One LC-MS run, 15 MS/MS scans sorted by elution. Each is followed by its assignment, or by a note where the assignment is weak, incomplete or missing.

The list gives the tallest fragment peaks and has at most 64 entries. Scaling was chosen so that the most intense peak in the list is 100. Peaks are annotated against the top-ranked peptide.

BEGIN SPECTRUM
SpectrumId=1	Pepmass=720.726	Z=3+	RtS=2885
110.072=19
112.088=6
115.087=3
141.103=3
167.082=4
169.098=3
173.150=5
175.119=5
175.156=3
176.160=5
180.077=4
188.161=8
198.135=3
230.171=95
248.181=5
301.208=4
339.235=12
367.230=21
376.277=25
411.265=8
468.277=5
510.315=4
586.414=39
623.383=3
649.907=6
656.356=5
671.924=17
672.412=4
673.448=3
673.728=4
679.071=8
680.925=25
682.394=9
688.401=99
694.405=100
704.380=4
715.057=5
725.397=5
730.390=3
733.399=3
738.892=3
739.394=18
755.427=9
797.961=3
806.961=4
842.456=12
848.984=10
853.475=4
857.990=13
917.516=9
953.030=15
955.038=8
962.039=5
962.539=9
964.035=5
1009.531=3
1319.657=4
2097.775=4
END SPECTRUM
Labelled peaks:
376.277 y(1)+ +K(tmt)
586.414 y(3)+ +PL
367.230 b(1)+ +(tmt)-H
468.277 b(2)+ +T
656.356 b(4)+ +TS
755.427 b(5)+ +V
842.456 b(6)+ +S
704.380 b(12)++
797.961 y(14)-H3PO4++
738.892 b(13)-H3PO4++
339.235 a(1)+
715.057 precursor-NH3+++
110.072 immonium H
112.088 immonium R-NH3
230.171 intact tag
Plausible peptides:
1. (tmt)-HTTSVSPSPAGRS(ph)PLK(tmt) [good, 95%]
2. (tmt)-HTTSVSPS(ph)PAGRSPLK(tmt) [speculative, 5%]
Too few site-determining ions to place the modification firmly.

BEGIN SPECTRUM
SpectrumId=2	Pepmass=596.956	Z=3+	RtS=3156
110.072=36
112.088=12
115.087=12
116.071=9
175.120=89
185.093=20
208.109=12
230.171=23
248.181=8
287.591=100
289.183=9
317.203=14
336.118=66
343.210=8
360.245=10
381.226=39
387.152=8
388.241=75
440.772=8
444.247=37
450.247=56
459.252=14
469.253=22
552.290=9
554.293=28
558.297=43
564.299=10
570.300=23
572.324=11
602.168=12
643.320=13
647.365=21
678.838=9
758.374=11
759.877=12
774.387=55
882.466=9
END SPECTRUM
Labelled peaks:
175.120 y(1)+ +R
289.183 y(4)++ +FVR
381.226 y(6)++ +PS
317.203 b(1)+ +(tmt)-S
388.241 b(2)+ +A
572.324 b(4)+ +PS
774.387 b(6)+ +SD
647.365 y(5)-NH3+
459.252 y(8)-H3PO4++
360.245 a(2)+
564.299 precursor-H3PO4+++
387.152 internal PSSD
112.088 immonium R-NH3
230.171 intact tag
Plausible peptides:
1. (tmt)-SAPSSDSS(ph)PSFVRR [good, 85%]
2. (tmt)-SAPSSDS(ph)SPSFVRR [speculative, 15%]
Too few site-determining ions to place the modification firmly.

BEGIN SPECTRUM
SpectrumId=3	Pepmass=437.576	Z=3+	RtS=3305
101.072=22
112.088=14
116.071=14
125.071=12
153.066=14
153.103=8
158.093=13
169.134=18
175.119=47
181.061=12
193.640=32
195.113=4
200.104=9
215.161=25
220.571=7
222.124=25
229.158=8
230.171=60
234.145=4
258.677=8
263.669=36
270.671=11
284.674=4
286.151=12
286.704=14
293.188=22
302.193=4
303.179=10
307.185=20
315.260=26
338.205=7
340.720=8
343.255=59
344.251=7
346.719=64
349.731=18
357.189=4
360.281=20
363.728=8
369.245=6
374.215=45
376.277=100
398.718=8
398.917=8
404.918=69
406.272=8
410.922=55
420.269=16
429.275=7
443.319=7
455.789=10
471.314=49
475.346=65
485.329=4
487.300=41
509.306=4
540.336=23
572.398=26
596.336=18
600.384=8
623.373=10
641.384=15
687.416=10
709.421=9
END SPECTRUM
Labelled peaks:
175.119 y(1)+ +R
303.179 y(2)+ +Q
374.215 y(3)+ +A
487.300 y(4)+ +L
600.384 y(5)+ +L
687.416 y(6)+ +S
193.640 b(1)++ +(tmt)-R
229.158 b(2)++ +A
158.093 y(1)-NH3+
286.151 y(2)-NH3+
357.189 y(3)-NH3+
263.669 b(3)-H3PO4++
307.185 b(4)-H3PO4++
363.728 b(5)-H3PO4++
420.269 b(6)-H3PO4++
455.789 b(7)-H3PO4++
404.918 precursor-H3PO4+++
101.072 immonium Q
112.088 immonium R-NH3
230.171 intact tag
Plausible peptides:
1. (tmt)-RAS(ph)SLLAQR [firm, 99%]

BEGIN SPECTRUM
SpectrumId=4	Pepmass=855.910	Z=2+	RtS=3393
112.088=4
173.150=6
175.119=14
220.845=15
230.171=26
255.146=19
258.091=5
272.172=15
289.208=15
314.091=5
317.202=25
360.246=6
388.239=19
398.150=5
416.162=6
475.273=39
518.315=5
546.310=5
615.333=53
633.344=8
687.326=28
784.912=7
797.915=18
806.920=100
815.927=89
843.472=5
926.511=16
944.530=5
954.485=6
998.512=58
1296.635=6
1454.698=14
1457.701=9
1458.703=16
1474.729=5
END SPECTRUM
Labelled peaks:
175.119 y(1)+ +R
272.172 y(2)+ +P
687.326 y(6)+
998.512 y(9)+ +PLT
317.202 b(1)+ +(tmt)-S
388.239 b(2)+ +A
475.273 b(3)+ +S
546.310 b(4)+ +A
255.146 y(2)-NH3+
1296.635 y(13)-H3PO4+
615.333 b(5)-H3PO4+
926.511 b(8)-H3PO4+
289.208 a(1)+
360.246 a(2)+
518.315 a(4)+
806.920 precursor-H3PO4++
258.091 internal PC(cam)
416.162 internal PC(cam)SA
112.088 immonium R-NH3
230.171 intact tag
Plausible peptides:
1. (tmt)-SASAS(ph)PLTPC(cam)SAPR [fair, 75%]
2. (tmt)-SASASPLT(ph)PC(cam)SAPR [speculative, 20%]
Too few site-determining ions to place the modification firmly.

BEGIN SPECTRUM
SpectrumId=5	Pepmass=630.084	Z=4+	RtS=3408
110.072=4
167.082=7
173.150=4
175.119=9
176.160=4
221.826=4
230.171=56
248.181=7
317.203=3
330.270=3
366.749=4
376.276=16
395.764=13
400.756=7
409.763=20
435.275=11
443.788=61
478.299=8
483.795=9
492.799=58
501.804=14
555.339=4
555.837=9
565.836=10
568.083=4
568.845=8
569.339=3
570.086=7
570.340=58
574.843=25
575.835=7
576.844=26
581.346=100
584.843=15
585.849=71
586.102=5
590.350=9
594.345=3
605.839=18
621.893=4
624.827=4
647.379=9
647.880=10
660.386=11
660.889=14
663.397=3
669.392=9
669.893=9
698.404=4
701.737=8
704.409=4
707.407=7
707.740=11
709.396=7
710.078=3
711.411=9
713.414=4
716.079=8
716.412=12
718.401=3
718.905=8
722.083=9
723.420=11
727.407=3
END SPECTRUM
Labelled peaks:
376.276 y(1)+ +K(tmt)
366.749 y(4)++ +SLR
443.788 y(6)++ +PG
317.203 b(1)+ +(tmt)-S
409.763 b(4)++ +GK(tmt)S
435.275 y(6)-NH3++
478.299 y(7)-H3PO4++
669.392 y(11)-H3PO4++
400.756 b(4)-H2O++
492.799 b(6)-H3PO4++
584.843 b(8)-H3PO4++
624.827 b(8)-H2O++
230.171 intact tag
669.893 y(11)-H3PO4++ iso1
Plausible peptides:
1. (tmt)-SGK(tmt)SPS(ph)PSPTS(ph)PGSLRK(tmt) [tentative, 60%]
2. (tmt)-SGK(tmt)S(ph)PSPSPTS(ph)PGSLRK(tmt) [speculative, 20%]
3. (tmt)-SGK(tmt)SPSPS(ph)PTS(ph)PGSLRK(tmt) [speculative, 10%]
Too few site-determining ions to place the modification firmly.

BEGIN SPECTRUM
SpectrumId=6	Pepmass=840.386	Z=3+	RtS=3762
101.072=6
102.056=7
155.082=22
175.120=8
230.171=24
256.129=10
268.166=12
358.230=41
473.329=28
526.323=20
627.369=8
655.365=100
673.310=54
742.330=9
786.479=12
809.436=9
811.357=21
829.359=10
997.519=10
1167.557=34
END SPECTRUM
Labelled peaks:
175.120 y(1)+ +R
673.310 y(6)+
358.230 b(1)+ +(tmt)-Q
526.323 b(3)+ +PA
655.365 b(4)+ +E
809.436 b(6)+ +PG
997.519 b(8)+ +TS
742.330 y(7)-H3PO4+
829.359 y(8)-H3PO4+
1167.557 y(12)-H3PO4+
627.369 a(4)+
155.082 internal PG
256.129 internal PGT
268.166 internal PGL
101.072 immonium Q
102.056 immonium E
230.171 intact tag
Plausible peptides:
1. (tmt)-QPAEPGTSQEPGLASS(ph)PSGC(cam)PR [good, 85%]
2. another sequence or form [speculative, 15%]

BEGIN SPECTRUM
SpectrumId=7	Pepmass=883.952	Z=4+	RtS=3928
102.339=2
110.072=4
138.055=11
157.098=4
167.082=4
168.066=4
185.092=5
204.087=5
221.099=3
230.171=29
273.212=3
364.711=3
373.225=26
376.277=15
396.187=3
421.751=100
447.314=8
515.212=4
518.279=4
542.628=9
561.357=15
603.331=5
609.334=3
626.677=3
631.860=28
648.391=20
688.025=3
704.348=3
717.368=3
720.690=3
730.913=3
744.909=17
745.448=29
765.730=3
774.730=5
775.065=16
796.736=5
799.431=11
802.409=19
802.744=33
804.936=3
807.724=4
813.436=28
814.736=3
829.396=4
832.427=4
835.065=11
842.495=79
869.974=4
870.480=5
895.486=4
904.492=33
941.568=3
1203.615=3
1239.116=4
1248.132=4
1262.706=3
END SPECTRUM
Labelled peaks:
376.277 y(1)+ +K(tmt)
447.314 y(2)+ +A
561.357 y(3)+ +N
648.391 y(4)+ +S
745.448 y(5)+ +P
373.225 y(5)++
842.495 y(6)+ +P
421.751 y(6)++
941.568 y(7)+ +V
518.279 b(3)+ +(tmt)-NSS
717.368 b(5)+ +AQ
1262.706 b(8)+ +STK(tmt)
631.860 b(8)++
744.909 b(10)++ +PE
813.436 b(11)++ +H
542.628 b(11)+++
869.974 b(12)++ +L
364.711 y(5)-NH3++
904.492 b(13)-H3PO4++
157.098 internal PS-CO
167.082 internal PS-H2O
185.092 internal PS
396.187 internal PPSN
515.212 internal PSSEN
110.072 immonium H
230.171 intact tag
870.480 b(12)++ iso1
Plausible peptides:
1. (tmt)-NSSAQSTK(tmt)PEHLS(ph)PSSENTAVPPSNAK(tmt) [good, 90%]

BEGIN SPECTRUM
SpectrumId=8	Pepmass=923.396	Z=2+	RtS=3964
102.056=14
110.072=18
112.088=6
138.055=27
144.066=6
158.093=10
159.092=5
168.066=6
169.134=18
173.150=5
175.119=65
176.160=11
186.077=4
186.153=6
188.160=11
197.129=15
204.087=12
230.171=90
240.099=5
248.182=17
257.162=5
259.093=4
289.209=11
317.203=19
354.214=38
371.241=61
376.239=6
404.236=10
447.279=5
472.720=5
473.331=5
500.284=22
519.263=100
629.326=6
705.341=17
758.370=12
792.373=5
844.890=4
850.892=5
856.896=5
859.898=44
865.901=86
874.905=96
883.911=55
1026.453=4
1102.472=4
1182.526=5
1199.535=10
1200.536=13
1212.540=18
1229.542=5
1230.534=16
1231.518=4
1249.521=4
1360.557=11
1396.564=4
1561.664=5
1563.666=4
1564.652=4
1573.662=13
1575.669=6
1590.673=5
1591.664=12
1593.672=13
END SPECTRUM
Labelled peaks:
175.119 y(1)+ +R
371.241 y(3)+ +PV
500.284 y(4)+ +E
629.326 y(5)+ +E
758.370 y(6)+ +E
317.203 b(1)+ +(tmt)-S
404.236 b(2)+ +S
519.263 b(3)+ +D
705.341 b(4)+ +W
792.373 b(5)+ +S
158.093 y(1)-NH3+
257.162 y(2)-NH3+
354.214 y(3)-NH3+
1229.542 y(10)-H3PO4+
289.209 a(1)+
376.239 a(2)+
102.056 immonium E
112.088 immonium R-NH3
159.092 immonium W
230.171 intact tag
Plausible peptides:
1. (tmt)-SSDWSS(ph)EEEEPVR [good, 95%]
2. (tmt)-SSDWS(ph)SEEEEPVR [speculative, 5%]
Too few site-determining ions to place the modification firmly.

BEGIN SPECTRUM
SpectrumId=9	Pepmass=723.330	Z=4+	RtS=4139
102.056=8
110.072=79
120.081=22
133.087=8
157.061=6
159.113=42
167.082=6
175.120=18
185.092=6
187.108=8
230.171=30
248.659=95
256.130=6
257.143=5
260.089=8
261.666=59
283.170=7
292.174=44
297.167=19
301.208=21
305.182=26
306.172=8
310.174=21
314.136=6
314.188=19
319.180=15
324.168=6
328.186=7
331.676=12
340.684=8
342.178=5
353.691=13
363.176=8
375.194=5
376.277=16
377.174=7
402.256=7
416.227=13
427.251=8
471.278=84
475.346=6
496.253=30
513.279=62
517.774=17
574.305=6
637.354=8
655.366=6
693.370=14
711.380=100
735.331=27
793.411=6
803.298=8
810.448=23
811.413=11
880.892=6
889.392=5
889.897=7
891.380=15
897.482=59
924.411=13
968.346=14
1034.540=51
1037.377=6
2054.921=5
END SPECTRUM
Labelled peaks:
175.120 y(1)+ +R
416.227 y(4)+ +GPS
513.279 y(5)+ +P
257.143 y(5)++
711.380 y(7)+ +PT
810.448 y(8)+ +V
897.482 y(9)+ +S
1034.540 y(10)+ +H
517.774 y(10)++
889.392 y(17)++
301.208 b(1)+ +(tmt)-A
402.256 b(2)+ +T
342.178 y(3)-NH3+
496.253 y(5)-NH3+
693.370 y(7)-H2O+
880.892 y(17)-NH3++
924.411 y(18)-NH3++
471.278 b(3)-H3PO4+
655.366 b(5)-H3PO4+
735.331 b(5)-H2O+
159.113 internal SV-CO
167.082 internal PS-H2O
185.092 internal PS
187.108 internal SV
256.130 internal TPG
260.089 internal SGD
324.168 internal HSV
110.072 immonium H
120.081 immonium F
230.171 intact tag
889.897 y(17)++ iso1
Plausible peptides:
1. (tmt)-ATS(ph)PSSSVSGDFDDGHHSVPTPGPSR [good, 90%]

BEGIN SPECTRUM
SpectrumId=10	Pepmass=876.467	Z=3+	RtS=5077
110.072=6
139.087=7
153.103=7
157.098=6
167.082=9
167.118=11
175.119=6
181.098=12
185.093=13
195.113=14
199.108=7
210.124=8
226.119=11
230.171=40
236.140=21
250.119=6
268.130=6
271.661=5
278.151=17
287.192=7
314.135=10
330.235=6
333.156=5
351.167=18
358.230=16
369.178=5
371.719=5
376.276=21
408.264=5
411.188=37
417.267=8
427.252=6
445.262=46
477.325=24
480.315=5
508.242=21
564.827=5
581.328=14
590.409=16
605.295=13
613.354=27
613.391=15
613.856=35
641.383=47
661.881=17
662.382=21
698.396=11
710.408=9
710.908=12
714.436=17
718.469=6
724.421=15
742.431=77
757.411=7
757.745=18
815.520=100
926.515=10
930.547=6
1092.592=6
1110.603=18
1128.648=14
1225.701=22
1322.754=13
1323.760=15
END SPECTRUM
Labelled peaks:
376.276 y(1)+ +K(tmt)
477.325 y(2)+ +T
590.409 y(3)+ +L
718.469 y(4)+ +Q
815.520 y(5)+ +P
408.264 y(5)++
930.547 y(6)+ +D
1128.648 y(8)+ +PT
564.827 y(8)++
1225.701 y(9)+ +P
613.354 y(9)++
1322.754 y(10)+ +P
661.881 y(10)++
710.408 y(11)++ +P
287.192 b(1)+ +(tmt)-G
358.230 b(2)+ +A
445.262 b(3)+ +S
641.383 b(5)+ +PV
742.431 b(6)+ +T
926.515 b(8)+ +PS
427.252 b(3)-H2O+
724.421 b(6)-H2O+
1110.603 b(10)-H3PO4+
330.235 a(2)+
417.267 a(3)+
613.391 a(5)+
714.436 a(6)+
157.098 internal SP-CO
167.082 internal SP-H2O
167.118 internal PP-CO
181.098 internal TP-H2O
185.093 internal SP
195.113 internal PP
199.108 internal TP
226.119 internal PQ
314.135 internal PTD
411.188 internal PPTD
508.242 internal PPPTD
605.295 internal PPPPTD
230.171 intact tag
613.856 y(9)++ iso1
662.382 y(10)++ iso1
710.908 y(11)++ iso1
1323.760 y(10)+ iso1
Plausible peptides:
1. (tmt)-GASPVTPSTT(ph)PPPPTDPQLTK(tmt) [tentative, 60%]
2. (tmt)-GASPVTPST(ph)TPPPPTDPQLTK(tmt) [speculative, 35%]
Too few site-determining ions to place the modification firmly.

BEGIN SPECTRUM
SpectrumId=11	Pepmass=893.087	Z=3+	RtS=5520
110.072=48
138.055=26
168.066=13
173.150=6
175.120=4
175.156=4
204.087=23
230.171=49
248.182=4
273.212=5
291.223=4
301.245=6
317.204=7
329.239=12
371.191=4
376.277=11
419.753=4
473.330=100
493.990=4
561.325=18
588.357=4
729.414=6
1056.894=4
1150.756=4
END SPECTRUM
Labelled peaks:
376.277 y(1)+ +K(tmt)
473.330 y(2)+ +P
588.357 y(3)+ +D
419.753 y(5)++ +HL
329.239 b(1)+ +(tmt)-V
561.325 b(3)-H3PO4+
729.414 b(5)-H3PO4+
301.245 a(1)+
110.072 immonium H
230.171 intact tag
Plausible peptides:
1. (tmt)-VYS(ph)PAHTEEEEEEHLDPK(tmt) [good, 90%]

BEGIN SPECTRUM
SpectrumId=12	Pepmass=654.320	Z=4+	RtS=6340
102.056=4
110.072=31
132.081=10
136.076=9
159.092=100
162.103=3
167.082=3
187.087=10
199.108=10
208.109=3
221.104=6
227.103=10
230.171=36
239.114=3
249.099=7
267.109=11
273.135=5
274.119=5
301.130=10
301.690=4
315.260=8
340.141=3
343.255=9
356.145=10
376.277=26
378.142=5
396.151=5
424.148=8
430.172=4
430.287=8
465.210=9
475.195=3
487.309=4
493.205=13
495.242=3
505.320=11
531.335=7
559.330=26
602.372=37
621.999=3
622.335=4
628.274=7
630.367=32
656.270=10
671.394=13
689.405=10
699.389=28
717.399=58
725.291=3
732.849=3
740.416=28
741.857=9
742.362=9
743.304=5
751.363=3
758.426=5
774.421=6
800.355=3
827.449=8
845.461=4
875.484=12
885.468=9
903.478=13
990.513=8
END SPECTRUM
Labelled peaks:
376.277 y(1)+ +K(tmt)
505.320 y(2)+ +E
602.372 y(3)+ +P
301.690 y(3)++
343.255 b(1)+ +(tmt)-I
430.287 b(2)+ +S
559.330 b(3)+ +E
630.367 b(4)+ +A
717.399 b(5)+ +S
903.478 b(6)+ +W
487.309 y(2)-H2O+
671.394 y(4)-H3PO4+
751.363 y(4)-H2O+
758.426 y(5)-H3PO4+
845.461 y(6)-H3PO4+
699.389 b(5)-H2O+
885.468 b(6)-H2O+
315.260 a(1)+
531.335 a(3)+
689.405 a(5)+
875.484 a(6)+
199.108 internal PE-CO
227.103 internal PE
239.114 internal EH-CO
249.099 internal EH-H2O
267.109 internal EH
273.135 internal HY-CO
274.119 internal SW
301.130 internal HY
356.145 internal PEE
378.142 internal EEH-H2O
396.151 internal EEH
430.172 internal EHY
475.195 internal HYSS
493.205 internal PEEH
656.270 internal PEEHY
743.304 internal PEEHYS
102.056 immonium E
110.072 immonium H
136.076 immonium Y
159.092 immonium W
230.171 intact tag
Plausible peptides:
1. (tmt)-ISEASWLPEEHYSSS(ph)PEK(tmt) [tentative, 60%]
2. (tmt)-ISEASWLPEEHYSS(ph)SPEK(tmt) [speculative, 25%]
3. (tmt)-ISEASWLPEEHYS(ph)SSPEK(tmt) [speculative, 10%]
Too few site-determining ions to place the modification firmly.

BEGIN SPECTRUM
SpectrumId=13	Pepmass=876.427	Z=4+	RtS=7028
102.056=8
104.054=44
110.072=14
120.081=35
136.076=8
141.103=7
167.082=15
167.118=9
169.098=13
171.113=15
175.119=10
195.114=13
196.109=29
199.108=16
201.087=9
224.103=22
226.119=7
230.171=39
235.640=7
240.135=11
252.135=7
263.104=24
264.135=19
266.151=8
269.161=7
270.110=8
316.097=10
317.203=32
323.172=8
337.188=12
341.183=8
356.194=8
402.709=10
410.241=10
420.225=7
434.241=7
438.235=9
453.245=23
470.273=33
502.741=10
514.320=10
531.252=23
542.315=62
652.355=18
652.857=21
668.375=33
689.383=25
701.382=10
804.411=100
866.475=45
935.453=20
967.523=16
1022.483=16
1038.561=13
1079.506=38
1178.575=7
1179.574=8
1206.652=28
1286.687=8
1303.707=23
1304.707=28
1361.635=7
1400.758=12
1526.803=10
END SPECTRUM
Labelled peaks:
175.119 y(1)+ +R
470.273 y(4)+ +PPT
235.640 y(4)++
668.375 y(6)+ +PT
866.475 y(8)+ +PT
967.523 y(9)+ +T
1038.561 y(10)+ +A
1206.652 y(12)+ +PA
1303.707 y(13)+ +P
652.355 y(13)++
1400.758 y(14)+ +P
317.203 b(1)+ +(tmt)-S
542.315 b(4)+ +PGA
689.383 b(5)+ +F
804.411 b(6)+ +D
935.453 b(7)+ +M
1022.483 b(8)+ +S
1079.506 b(9)+ +G
1178.575 b(10)+ +V
356.194 y(3)-NH3+
453.245 y(4)-NH3+
1286.687 y(13)-NH3+
1526.803 y(16)-H3PO4+
1361.635 b(13)-H2O+
514.320 a(4)+
141.103 internal PA-CO
167.118 internal PP-CO
169.098 internal PA
171.113 internal TP-CO
195.114 internal PP
199.108 internal TP
201.087 internal AE
226.119 internal PGA
240.135 internal PAA
263.104 internal FD
266.151 internal PPA
337.188 internal PPAA
341.183 internal PAAT
434.241 internal PPPAA
438.235 internal PPAAT
102.056 immonium E
104.054 immonium M
120.081 immonium F
230.171 intact tag
652.857 y(13)++ iso1
1179.574 b(10)+ iso1
1304.707 y(13)+ iso1
Plausible peptides:
1. (tmt)-SPGAFDMSGVGGSLAESVGS(ph)PPPAATPTPTPPTR [fair, 65%]
2. (tmt)-SPGAFDMSGVGGS(ph)LAESVGSPPPAATPTPTPPTR [speculative, 25%]
3. (tmt)-SPGAFDMSGVGGSLAES(ph)VGSPPPAATPTPTPPTR [speculative, 10%]
Too few site-determining ions to place the modification firmly.

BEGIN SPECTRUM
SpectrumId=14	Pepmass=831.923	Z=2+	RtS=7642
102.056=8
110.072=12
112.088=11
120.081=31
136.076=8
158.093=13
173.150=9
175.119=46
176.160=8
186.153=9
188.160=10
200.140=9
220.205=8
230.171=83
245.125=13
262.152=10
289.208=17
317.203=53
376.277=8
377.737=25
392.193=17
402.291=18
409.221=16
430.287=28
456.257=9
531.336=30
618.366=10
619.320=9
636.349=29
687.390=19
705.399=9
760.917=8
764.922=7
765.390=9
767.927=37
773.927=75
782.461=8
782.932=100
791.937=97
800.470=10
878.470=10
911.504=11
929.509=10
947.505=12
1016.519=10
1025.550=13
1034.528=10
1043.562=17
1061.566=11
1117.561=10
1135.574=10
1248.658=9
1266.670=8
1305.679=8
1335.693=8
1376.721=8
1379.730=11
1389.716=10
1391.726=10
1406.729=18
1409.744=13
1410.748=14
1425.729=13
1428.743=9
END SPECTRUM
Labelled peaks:
175.119 y(1)+ +R
262.152 y(2)+ +S
409.221 y(3)+ +F
636.349 y(5)+ +NI
765.390 y(6)+ +E
878.470 y(7)+ +L
317.203 b(1)+ +(tmt)-S
430.287 b(2)+ +L
531.336 b(3)+ +T
618.366 b(4)+ +S
158.093 y(1)-NH3+
245.125 y(2)-NH3+
392.193 y(3)-NH3+
619.320 y(5)-NH3+
947.505 y(8)-H3PO4+
1034.528 y(9)-H3PO4+
1135.574 y(10)-H3PO4+
1248.658 y(11)-H3PO4+
687.390 b(5)-H3PO4+
800.470 b(6)-H3PO4+
929.509 b(7)-H3PO4+
1043.562 b(8)-H3PO4+
289.208 a(1)+
402.291 a(2)+
782.932 precursor-H3PO4++
102.056 immonium E
112.088 immonium R-NH3
120.081 immonium F
230.171 intact tag
Plausible peptides:
1. (tmt)-SLTSS(ph)LENIFSR [firm, 98%]

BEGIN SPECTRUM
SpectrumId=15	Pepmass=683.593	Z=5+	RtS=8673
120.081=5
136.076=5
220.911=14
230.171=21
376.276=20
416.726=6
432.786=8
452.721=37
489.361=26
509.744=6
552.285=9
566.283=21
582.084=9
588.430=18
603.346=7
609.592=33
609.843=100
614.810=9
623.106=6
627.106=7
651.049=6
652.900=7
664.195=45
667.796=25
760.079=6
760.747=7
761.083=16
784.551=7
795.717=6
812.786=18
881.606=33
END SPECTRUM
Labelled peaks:
376.276 y(1)+ +K(tmt)
489.361 y(2)+ +I
588.430 y(3)+ +V
784.551 y(5)+ +PV
881.606 y(6)+ +P
452.721 b(6)++
509.744 b(7)++ +N
566.283 b(8)++ +L
614.810 b(9)++ +P
230.171 intact tag
Plausible peptides:
1. (tmt)-SSNRDDNLPLTEAVRPK(tmt)T(ph)PPVVIK(tmt) [fair, 70%]
2. (tmt)-SSNRDDNLPLT(ph)EAVRPK(tmt)TPPVVIK(tmt) [speculative, 15%]
Too few site-determining ions to place the modification firmly.

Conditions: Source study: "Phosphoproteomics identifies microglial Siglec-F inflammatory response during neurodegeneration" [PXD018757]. Organism of origin: Mus musculus. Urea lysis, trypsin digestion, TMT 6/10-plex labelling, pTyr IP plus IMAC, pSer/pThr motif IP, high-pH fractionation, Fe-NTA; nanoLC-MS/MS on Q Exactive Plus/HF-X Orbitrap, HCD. Conditions of this sample: method: TMT labelled, phosphopeptide enrichment, LC-MS/MS. The protein sample was treated with trypsin for digestion. The technique used to fragment the peptides was HCD.